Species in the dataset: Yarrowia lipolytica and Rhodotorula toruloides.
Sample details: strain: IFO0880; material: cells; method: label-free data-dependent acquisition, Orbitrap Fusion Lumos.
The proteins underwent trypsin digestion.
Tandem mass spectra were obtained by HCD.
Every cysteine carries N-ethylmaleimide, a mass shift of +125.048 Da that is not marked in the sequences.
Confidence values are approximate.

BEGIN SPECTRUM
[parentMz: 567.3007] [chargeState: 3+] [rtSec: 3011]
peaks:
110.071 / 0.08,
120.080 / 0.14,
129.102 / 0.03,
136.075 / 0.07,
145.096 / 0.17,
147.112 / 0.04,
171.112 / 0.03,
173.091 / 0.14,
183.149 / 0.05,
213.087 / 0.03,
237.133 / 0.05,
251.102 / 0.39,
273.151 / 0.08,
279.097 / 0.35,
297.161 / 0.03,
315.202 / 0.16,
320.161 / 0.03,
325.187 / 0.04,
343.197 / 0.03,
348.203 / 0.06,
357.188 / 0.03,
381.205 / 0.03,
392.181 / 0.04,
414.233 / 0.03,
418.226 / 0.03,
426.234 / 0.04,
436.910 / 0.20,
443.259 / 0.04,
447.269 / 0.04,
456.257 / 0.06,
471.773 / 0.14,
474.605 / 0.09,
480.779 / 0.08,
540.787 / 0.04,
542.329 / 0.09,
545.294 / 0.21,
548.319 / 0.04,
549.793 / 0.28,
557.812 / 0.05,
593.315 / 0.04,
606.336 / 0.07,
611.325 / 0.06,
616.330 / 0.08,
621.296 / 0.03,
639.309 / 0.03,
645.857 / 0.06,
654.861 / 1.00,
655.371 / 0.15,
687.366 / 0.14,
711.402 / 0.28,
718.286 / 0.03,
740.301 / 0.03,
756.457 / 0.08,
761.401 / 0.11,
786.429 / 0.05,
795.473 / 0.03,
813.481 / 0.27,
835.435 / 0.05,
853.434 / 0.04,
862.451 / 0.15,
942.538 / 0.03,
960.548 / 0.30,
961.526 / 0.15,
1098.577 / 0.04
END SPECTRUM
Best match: DYIPLHVTPAHVGH(+15.99)K
Estimated confidence: favoured
Ion assignments: y1 (147.112); y3 (357.188); y4 (456.257); y5 (593.315); y5^2 (297.161); y7 (761.401); y7^2 (381.205); y8 (862.451); y9 (961.526); y10 (1098.577); y10^2 (549.793); y11^2 (606.336); y12^2 (654.861); y12^3 (436.910); y13^2 (711.402); y13^3 (474.605); b2 (279.097); b3 (392.181); y1-18 (129.102); y10-18^2 (540.787); y12-18^2 (645.857); b10-18^2 (545.294); a2 (251.102); int. HV (237.133); int. PLH (348.203); int. PLHV (447.269); int. PLHVT (548.319); H immonium (110.071); Y immonium (136.075)